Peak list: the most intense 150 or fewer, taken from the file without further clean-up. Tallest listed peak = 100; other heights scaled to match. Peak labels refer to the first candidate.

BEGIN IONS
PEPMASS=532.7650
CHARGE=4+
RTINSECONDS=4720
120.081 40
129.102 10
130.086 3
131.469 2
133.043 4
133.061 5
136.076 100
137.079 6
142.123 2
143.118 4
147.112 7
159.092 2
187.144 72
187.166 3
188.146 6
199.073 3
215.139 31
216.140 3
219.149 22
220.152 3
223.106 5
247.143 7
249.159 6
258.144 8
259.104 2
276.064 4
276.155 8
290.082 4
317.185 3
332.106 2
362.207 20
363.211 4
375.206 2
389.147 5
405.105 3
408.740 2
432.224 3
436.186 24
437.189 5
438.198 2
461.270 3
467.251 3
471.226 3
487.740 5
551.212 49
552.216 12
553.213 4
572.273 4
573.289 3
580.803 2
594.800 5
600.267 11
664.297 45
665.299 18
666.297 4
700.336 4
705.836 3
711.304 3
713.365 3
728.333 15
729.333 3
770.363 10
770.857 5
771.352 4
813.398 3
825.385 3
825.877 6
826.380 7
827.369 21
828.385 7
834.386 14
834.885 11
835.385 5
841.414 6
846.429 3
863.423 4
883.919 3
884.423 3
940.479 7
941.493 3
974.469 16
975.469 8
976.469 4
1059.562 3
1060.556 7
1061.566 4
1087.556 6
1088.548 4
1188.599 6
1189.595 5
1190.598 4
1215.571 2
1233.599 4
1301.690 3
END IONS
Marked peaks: 147.11: y1 +K; 276.16: y2 +E; 436.19: y3 +C(+57.02); 551.21: y4 +D; 664.30: y5 +I; 705.84: y11²⁺; 770.36: y12²⁺ +E; 834.39: y13²⁺ +Q; 883.92: y14²⁺ +V; 215.14: b2 +TL; 362.21: b3 +F; 461.27: b4 +V; 1188.60: b10; 594.80: b10²⁺; 1301.69: b11 +L; 129.10: y1-H2O; 130.09: y1-NH3; 258.14: y2-H2O; 825.39: y13-H2O²⁺; 825.88: y13-NH3²⁺; 187.14: a2; 219.15: int(FV-CO); 247.14: int(FV); 276.06: int(DC(+57.02)); 290.08: int(C(+57.02)E); 389.15: int(IDC(+57.02)); 405.11: int(DC(+57.02)E); 552.22: int(YIDC(+57.02)); 120.08: imm F; 133.04: imm C(cam); 136.08: imm Y; 137.08: imm Y isotope; 188.15: a2 isotope; 216.14: b2 isotope; 220.15: int(FV-CO) isotope; 363.21: b3 isotope; 437.19: y3 isotope; 665.30: y5 isotope; 666.30: y5 2nd isotope; 826.38: y13-NH3²⁺ isotope; 834.89: y13²⁺ isotope; 835.39: y13²⁺ 2nd isotope; 884.42: y14²⁺ isotope; 1189.60: b10 isotope; 1190.60: b10 2nd isotope
Sequence: TLFVQEDRAQLYIDC(+57.02)EK
Posterior probability: 99%
Calculated mass: 2127.0307 Da
Share of listed intensity explained: 72%
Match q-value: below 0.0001
Source protein: Thrombospondin-1 (THBS1, P07996)
Residues: 157-173
Stretches of unproven order: T1-L2, D7-Q10

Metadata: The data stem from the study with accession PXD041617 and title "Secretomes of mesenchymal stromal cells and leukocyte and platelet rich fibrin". The sample was sourced from Homo sapiens. Recorded for this sample: material: L-PRF conditioned medium; extract: conditioned medium, 3 kDa ultrafiltration. Protease: trypsin. MS instrument: LTQ Orbitrap Elite | fragmentation: HCD.